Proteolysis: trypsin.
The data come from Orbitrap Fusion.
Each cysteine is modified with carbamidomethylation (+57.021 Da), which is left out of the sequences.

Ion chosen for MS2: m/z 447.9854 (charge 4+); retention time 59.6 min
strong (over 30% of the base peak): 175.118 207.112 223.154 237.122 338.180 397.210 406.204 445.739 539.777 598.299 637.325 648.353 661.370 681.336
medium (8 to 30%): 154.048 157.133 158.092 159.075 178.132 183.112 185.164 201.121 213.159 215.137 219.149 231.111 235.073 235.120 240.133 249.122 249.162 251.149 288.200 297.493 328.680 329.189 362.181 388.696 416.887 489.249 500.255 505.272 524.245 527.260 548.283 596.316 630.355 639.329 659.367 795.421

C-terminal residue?
R (arginine).

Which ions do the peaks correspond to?
175.118  y1
329.189  y3
328.680  y7++
397.210  y8++
445.739  y9++
297.493  y9+++
489.249  y10++
539.777  y11++
596.316  y12++
251.149  b2
527.260  b4
598.299  b5
158.092  y1-NH3
639.329  y7-NH3
388.696  y8-NH3++
362.181  b3-H2O
223.154  a2

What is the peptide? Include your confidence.
HIEFALTSPHGGGRPGR (99%)

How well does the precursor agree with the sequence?
Error -3.0 ppm vs. calculated m/z 447.9868.

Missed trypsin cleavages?
None were missed.

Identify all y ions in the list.
y1, y3, y7, y8, y9, y10, y11 and y12.

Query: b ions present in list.
b2, b4 and b5.